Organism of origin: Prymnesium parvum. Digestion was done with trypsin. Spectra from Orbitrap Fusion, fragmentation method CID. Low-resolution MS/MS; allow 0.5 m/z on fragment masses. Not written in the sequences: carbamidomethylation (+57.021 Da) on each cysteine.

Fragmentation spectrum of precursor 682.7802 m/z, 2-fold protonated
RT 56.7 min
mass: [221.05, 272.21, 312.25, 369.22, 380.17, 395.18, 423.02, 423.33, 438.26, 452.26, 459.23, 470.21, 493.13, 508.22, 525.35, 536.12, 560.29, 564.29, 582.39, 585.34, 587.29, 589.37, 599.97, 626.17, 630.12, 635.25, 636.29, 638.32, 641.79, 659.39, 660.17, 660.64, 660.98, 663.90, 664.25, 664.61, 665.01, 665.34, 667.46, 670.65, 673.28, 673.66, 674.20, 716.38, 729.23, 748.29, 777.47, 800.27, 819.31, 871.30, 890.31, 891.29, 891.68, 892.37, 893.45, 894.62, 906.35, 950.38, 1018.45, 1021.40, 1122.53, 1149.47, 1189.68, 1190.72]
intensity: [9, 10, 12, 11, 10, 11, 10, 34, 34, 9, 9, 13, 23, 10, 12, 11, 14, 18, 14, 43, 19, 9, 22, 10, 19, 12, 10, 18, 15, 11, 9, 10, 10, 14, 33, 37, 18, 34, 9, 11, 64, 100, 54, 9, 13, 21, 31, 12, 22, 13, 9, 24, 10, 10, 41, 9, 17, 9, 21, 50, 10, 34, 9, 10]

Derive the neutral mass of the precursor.
1363.546 Da, found by subtracting 1.00728 from the m/z and multiplying the difference by 2.

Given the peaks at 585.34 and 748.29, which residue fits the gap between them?
Difference 162.95, in line with tyrosine (Y) (residue mass 163.06).

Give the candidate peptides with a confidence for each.
TNQDSAYFMCK
Assignment confidence: firm, 99%

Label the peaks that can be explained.
y3 438.26, b4 459.23, y4 585.34, precursor-H2O++ 673.66, y5 748.29, y6 819.31, y7 906.35, y8 1021.40, y9 1149.47

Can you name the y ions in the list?
y3, y4, y5, y6, y7, y8 and y9.

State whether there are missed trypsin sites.
Zero.

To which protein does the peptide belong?
Tropinone reductase (AB1Y20_018945, A0AB34JQ46), residues 117 to 127.